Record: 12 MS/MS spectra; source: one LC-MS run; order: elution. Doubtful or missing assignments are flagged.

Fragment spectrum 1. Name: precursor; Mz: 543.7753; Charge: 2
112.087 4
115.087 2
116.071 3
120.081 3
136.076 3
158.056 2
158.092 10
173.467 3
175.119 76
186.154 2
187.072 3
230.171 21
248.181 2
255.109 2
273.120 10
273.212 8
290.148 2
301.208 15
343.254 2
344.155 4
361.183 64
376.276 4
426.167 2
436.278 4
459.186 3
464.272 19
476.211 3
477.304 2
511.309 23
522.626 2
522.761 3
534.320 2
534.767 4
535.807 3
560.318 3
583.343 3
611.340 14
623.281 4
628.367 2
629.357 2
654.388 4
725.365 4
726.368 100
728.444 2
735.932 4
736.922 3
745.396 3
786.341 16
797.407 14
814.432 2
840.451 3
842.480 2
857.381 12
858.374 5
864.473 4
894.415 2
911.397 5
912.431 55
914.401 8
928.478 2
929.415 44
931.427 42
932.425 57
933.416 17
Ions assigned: 112.087 -> imm R-NH3, 120.081 -> imm F, 136.076 -> imm Y, 158.092 -> y1-NH3+, 175.119 -> y1+, 187.072 -> DA internal, 230.171 -> whole tag, 273.120 -> y2-NH3+, 273.212 -> a1+, 290.148 -> y2+, 301.208 -> b1+, 344.155 -> y3-NH3+, 361.183 -> y3+, 426.167 -> YFD internal, 436.278 -> a2+, 459.186 -> y4-NH3+, 464.272 -> b2+, 476.211 -> y4+, 534.767 -> precursor-H2O++, 583.343 -> a3+, 611.340 -> b3+, 623.281 -> y5+, 726.368 -> b4+, 786.341 -> y6+, 797.407 -> b5+, 894.415 -> b6-H2O+, 912.431 -> b6+
First choice: [+229.1629]-AYFDADR
Confidence: confident, 99%
Mass error: +1.5 ppm | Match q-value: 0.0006 | Taxon: Chlamydomonas reinhardtii

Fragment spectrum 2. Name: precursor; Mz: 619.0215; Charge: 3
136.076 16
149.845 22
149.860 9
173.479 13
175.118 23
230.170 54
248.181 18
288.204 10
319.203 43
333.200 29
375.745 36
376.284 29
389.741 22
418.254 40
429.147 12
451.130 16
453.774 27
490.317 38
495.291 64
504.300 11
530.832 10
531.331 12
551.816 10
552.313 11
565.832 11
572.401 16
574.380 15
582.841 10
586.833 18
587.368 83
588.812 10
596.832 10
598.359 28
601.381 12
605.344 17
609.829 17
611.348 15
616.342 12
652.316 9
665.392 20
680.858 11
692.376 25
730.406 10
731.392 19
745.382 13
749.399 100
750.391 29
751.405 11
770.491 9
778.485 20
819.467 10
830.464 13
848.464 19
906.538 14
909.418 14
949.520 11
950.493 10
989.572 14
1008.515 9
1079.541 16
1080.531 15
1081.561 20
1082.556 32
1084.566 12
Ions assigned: 230.170 -> whole tag, 333.200 -> b3++, 389.741 -> b4++, 418.254 -> b5++, 453.774 -> b6++, 490.317 -> y2+, 495.291 -> b7-H2O++, 504.300 -> b7++, 552.313 -> b2+, 586.833 -> y10-H2O++, 605.344 -> y3+, 665.392 -> b3+, 692.376 -> y4+, 731.392 -> y5-H2O+, 749.399 -> y5+, 778.485 -> b4+, 830.464 -> y6-H2O+, 848.464 -> y6+, 906.538 -> b6+, 949.520 -> y7+, 989.572 -> b7-H2O+
First choice: [+229.1629]-H[+57.0215]QLIGATVGSDNK[+229.1629]
Confidence: likely, 70%

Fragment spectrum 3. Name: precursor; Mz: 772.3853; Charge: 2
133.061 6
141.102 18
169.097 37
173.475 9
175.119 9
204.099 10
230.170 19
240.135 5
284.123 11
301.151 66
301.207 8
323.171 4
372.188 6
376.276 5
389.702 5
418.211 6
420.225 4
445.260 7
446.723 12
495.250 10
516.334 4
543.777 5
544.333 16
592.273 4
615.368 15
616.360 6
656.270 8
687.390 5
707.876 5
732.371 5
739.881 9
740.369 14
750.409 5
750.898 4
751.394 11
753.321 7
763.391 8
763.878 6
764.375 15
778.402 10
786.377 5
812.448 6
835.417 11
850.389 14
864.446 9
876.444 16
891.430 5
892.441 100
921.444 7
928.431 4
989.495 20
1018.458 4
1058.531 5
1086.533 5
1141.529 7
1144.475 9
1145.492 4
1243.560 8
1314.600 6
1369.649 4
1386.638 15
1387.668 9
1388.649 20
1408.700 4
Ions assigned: 175.119 -> y1+, 230.170 -> whole tag, 301.207 -> b1+, 616.360 -> b4+, 687.390 -> b5+, 763.391 -> precursor-H2O++, 763.878 -> precursor-NH3++, 921.444 -> b7+, 928.431 -> y8+, 1141.529 -> b9+, 1144.475 -> y10+, 1243.560 -> y11+, 1369.649 -> b11+
First choice: [+229.1629]-AVSEAM[+31.9898]AYGVER
Confidence: possible, 40%

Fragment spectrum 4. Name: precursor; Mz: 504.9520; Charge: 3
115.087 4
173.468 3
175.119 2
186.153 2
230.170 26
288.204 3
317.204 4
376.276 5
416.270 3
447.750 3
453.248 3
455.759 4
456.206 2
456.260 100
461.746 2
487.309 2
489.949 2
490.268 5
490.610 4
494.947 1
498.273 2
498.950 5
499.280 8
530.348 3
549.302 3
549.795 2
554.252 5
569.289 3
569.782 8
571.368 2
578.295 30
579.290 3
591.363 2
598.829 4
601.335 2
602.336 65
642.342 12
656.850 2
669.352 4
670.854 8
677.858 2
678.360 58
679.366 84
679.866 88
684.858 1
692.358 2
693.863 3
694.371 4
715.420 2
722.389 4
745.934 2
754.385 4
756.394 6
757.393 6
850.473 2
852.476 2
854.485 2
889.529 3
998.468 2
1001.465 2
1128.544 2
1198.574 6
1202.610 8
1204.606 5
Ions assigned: no ion series assigned
First choice: no peptide assigned

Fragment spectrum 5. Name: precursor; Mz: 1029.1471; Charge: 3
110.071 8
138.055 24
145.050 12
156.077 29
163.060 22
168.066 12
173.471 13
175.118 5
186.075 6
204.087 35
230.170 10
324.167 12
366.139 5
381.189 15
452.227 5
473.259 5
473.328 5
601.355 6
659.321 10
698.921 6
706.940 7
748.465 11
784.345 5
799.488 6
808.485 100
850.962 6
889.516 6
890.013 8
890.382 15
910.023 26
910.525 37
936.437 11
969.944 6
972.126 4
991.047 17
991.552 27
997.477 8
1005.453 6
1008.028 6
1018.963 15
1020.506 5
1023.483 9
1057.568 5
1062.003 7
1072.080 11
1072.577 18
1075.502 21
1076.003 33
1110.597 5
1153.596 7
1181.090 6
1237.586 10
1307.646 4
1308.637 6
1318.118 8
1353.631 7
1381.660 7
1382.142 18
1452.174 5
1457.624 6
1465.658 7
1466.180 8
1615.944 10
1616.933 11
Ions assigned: 110.071 -> imm H, 156.077 -> y1+, 230.170 -> whole tag, 324.167 -> y3+, 381.189 -> y4+, 452.227 -> y5+, 473.259 -> b2+, 659.321 -> b4+, 784.345 -> b12++, 890.382 -> b14++, 936.437 -> y9+, 1018.963 -> b17++, 1023.483 -> precursor-NH3+++, 1075.502 -> b18++, 1076.003 -> b18++ 13C, 1237.586 -> b21++, 1381.660 -> b24++, 1465.658 -> b26++
First choice: [+229.1629]-NEADC[+57.0215]GEASFTRPDGTVIPLNC[+57.0215]AGPAH
Confidence: probable, 90%
Mass error: -1.2 ppm | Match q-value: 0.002 | Taxon: Chlamydomonas reinhardtii

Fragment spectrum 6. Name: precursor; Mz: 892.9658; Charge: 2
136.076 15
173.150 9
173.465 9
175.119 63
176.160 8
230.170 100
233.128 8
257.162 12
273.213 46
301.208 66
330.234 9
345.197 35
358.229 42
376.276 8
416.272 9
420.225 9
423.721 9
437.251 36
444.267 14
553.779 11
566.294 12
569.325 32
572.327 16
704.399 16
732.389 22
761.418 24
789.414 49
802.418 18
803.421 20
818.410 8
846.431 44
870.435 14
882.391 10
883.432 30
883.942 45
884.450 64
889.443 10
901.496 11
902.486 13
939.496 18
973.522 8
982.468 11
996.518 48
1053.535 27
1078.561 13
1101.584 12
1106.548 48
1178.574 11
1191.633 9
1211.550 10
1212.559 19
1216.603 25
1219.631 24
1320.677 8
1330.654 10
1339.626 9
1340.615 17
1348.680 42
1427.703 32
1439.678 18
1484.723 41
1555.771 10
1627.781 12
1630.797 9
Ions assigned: no ion series assigned
First choice: unassigned

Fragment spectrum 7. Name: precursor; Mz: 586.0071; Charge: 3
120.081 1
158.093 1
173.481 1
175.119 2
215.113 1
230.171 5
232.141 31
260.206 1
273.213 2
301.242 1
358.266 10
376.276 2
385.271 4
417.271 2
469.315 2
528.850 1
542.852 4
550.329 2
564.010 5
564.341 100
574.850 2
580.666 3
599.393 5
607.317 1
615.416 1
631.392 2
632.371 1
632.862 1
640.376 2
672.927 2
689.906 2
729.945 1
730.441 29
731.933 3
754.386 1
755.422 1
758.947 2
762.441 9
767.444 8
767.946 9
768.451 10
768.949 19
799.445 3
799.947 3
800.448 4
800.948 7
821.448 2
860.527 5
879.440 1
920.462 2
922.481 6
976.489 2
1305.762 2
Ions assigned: 120.081 -> imm F, 158.093 -> y1-NH3+, 175.119 -> y1+, 215.113 -> y2-NH3+, 230.171 -> whole tag, 232.141 -> y2+, 417.271 -> b3++, 564.341 -> precursor-CH4SO+++, 574.850 -> b6++, 607.317 -> y5+, 631.392 -> b7++, 640.376 -> y9++, 689.906 -> y10++, 754.386 -> y6+, 762.441 -> b9++, 922.481 -> y8+
First choice: [+229.1629]-M[+15.9949]VK[+229.1629]PAFIFDGR isolated at M+1
Confidence: confident, 99%
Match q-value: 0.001

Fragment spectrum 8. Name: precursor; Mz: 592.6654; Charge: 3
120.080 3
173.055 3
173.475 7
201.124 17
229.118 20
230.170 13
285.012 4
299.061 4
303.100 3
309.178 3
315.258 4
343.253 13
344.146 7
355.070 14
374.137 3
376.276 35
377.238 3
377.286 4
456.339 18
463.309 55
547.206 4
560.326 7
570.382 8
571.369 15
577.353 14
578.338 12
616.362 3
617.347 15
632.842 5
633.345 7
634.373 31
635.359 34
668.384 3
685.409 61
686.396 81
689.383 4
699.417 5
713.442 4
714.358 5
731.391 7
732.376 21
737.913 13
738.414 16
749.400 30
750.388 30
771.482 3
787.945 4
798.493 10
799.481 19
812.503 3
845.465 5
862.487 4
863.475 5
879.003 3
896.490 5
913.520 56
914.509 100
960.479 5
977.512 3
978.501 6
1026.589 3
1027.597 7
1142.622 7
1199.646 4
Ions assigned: 173.055 -> DG internal, 201.124 -> LN[+0.9840]-CO internal, 229.118 -> LN[+0.9840] internal, 230.170 -> whole tag, 309.178 -> y4-NH3++, 315.258 -> a1+, 343.253 -> b1+, 344.146 -> LN[+0.9840]D internal, 376.276 -> y1+, 456.339 -> b2+, 463.309 -> y2+, 560.326 -> y3-NH3+, 571.369 -> b3+, 577.353 -> y3+, 616.362 -> y4-H2O+, 617.347 -> y4-NH3+, 634.373 -> y4+, 668.384 -> b4-H2O+, 686.396 -> b4+, 731.391 -> y5-H2O+, 732.376 -> y5-NH3+, 749.400 -> y5+, 771.482 -> a5+, 799.481 -> b5+, 845.465 -> y6-NH3+, 862.487 -> y6+, 896.490 -> b6-H2O+, 914.509 -> b6+, 960.479 -> y7-NH3+, 977.512 -> y7+, 1027.597 -> b7+, 1142.622 -> b8+, 1199.646 -> b9+
First choice: [+229.1629]-ILN[+0.9840]DIDLDGNSK[+229.1629]
Confidence: probable, 85%
Mass error: +1.4 ppm | Taxon: Chlamydomonas reinhardtii

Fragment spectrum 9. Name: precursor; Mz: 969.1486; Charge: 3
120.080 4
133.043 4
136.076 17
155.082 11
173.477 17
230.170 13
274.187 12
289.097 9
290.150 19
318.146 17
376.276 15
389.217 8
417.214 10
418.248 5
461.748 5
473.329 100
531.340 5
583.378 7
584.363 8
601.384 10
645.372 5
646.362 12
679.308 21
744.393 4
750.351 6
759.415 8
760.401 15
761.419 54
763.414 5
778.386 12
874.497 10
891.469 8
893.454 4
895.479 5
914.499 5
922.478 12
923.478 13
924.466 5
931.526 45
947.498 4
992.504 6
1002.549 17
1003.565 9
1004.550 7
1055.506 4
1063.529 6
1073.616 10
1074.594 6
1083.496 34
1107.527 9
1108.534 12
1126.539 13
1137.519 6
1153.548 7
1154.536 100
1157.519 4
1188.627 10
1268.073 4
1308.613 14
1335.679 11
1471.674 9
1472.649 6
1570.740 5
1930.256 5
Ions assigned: 120.080 -> imm F, 133.043 -> imm C(cam), 136.076 -> imm Y, 155.082 -> PG internal, 230.170 -> whole tag, 289.097 -> C[+57.0215]Q internal, 318.146 -> PGY internal, 376.276 -> y1+, 417.214 -> PGYV internal, 418.248 -> b2+, 473.329 -> y2+, 531.340 -> b3+, 583.378 -> y3-H2O+, 584.363 -> y3-NH3+, 601.384 -> y3+, 646.362 -> b4+, 679.308 -> PGYVFD internal, 744.393 -> y4-NH3+, 760.401 -> b5+, 761.419 -> y4+, 874.497 -> y5+, 895.479 -> a6+, 914.499 -> y6-NH3+, 923.478 -> b6+, 931.526 -> y6+, 1002.549 -> y7+, 1055.506 -> a7+, 1073.616 -> y8+, 1083.496 -> b7+, 1126.539 -> a8+, 1137.519 -> b8-NH3+, 1154.536 -> b8+, 1188.627 -> y9+, 1308.613 -> b10+, 1335.679 -> y10+, 1471.674 -> b11+, 1570.740 -> b12+
First choice: [+229.1629]-TSLN[+0.9840]NYC[+57.0215]APGYVFDAAGIC[+57.0215]QPK[+229.1629]
Confidence: likely, 65%
Close rivals: [+229.1629]-TSLNN[+0.9840]YC[+57.0215]APGYVFDAAGIC[+57.0215]QPK[+229.1629], unlikely, 30%

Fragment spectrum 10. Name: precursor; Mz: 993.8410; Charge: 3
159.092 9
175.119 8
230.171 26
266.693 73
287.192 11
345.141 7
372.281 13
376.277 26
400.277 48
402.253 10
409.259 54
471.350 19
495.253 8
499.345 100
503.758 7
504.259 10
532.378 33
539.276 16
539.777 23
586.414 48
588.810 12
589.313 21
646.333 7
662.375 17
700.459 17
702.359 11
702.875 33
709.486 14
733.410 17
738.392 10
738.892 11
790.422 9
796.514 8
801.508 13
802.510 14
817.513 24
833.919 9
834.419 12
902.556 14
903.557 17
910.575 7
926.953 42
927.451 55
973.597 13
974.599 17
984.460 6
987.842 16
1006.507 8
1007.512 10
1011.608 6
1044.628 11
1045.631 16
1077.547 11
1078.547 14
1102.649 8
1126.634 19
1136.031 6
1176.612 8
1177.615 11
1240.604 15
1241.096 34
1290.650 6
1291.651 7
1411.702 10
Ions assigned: 159.092 -> imm W, 175.119 -> y1+, 230.171 -> whole tag, 266.693 -> y2++, 287.192 -> b1+, 372.281 -> a2+, 400.277 -> b2+, 409.259 -> y5++, 471.350 -> a3+, 499.345 -> b3+, 532.378 -> y2+, 709.486 -> b5+, 796.514 -> b6+, 817.513 -> y5+, 833.919 -> y12++, 834.419 -> y12++ 13C, 926.953 -> y14++, 927.451 -> y14++ 13C, 984.460 -> y15++, 987.842 -> precursor-NH3+++, 1011.608 -> b8+, 1045.631 -> y7+, 1102.649 -> y8+, 1126.634 -> b9+, 1240.604 -> y20++, 1241.096 -> y20++ 13C
First choice: [+229.1629]-GLVPLSNTN[+0.9840]GESWC[+57.0215]MGLDGLDK[+229.1629]R isolated at M+1
Confidence: probable, 90%
Taxon: Chlamydomonas reinhardtii

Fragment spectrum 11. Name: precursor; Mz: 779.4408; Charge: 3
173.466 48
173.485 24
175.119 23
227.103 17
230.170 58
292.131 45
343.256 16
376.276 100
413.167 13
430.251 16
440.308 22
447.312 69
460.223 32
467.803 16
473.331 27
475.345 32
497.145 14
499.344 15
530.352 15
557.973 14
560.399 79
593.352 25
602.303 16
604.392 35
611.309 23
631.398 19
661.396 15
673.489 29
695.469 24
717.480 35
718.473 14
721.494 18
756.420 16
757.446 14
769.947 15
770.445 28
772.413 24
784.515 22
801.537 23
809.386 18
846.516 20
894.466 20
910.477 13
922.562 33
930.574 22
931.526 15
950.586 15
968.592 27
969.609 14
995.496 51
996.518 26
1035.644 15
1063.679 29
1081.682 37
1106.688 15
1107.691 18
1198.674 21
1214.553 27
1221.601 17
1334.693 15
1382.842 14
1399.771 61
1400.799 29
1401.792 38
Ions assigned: 230.170 -> whole tag, 376.276 -> y1+, 447.312 -> y2+, 560.399 -> y3+, 593.352 -> b3+, 673.489 -> y4+, 784.515 -> y5-NH3+, 801.537 -> y5+, 894.466 -> b6+, 930.574 -> y6+, 995.496 -> b7+, 1221.601 -> b9+, 1334.693 -> b10+
First choice: [+229.1629]-TYVGPM[+15.9949]TPELAEQILAK[+229.1629] isolated at M+1
Confidence: probable, 90%
Close rivals: [+229.1629]-TYVGP[+15.9949]MTPELAEQILAK[+229.1629] isolated at M+1, unlikely, 5%
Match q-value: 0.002 | Taxon: Chlamydomonas reinhardtii

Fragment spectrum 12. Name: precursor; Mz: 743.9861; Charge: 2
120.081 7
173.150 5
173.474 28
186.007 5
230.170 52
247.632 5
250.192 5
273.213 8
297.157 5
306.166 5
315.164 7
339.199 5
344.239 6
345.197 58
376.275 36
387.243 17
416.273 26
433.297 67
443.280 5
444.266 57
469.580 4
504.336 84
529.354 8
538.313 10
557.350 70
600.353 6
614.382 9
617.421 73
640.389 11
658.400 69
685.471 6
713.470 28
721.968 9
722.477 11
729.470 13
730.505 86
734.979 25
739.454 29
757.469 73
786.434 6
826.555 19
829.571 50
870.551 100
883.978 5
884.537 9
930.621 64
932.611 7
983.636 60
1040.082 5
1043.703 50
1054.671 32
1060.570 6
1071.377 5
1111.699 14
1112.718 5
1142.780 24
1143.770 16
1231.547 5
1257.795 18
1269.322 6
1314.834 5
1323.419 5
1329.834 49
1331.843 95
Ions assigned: 230.170 -> whole tag, 345.197 -> b1+, 376.275 -> y1+, 416.273 -> a2+, 433.297 -> y2+, 444.266 -> b2+, 504.336 -> y3+, 529.354 -> a3+, 557.350 -> b3+, 617.421 -> y4+, 640.389 -> b4-H2O+, 658.400 -> b4+, 713.470 -> y5-NH3+, 729.470 -> a5+, 730.505 -> y5+, 734.979 -> precursor-H2O++, 739.454 -> b5-H2O+, 757.469 -> b5+, 829.571 -> y6+, 870.551 -> b6+, 930.621 -> y7+, 983.636 -> b7+, 1043.703 -> y8+, 1054.671 -> b8+, 1111.699 -> b9+, 1142.780 -> y9+
First choice: [+229.1629]-DVLTVLLAGK[+229.1629]
Confidence: confident, 99%
Mass error: +2.7 ppm | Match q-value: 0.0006

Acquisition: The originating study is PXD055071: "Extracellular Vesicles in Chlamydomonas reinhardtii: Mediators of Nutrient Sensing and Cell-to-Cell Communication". The analysed material came from Chlamydomonas reinhardtii. Recorded for this sample: material: extracellular vesicles from culture medium. Enzymatic digestion was performed using trypsin. Mass spectrometer Orbitrap Fusion, fragmentation HCD.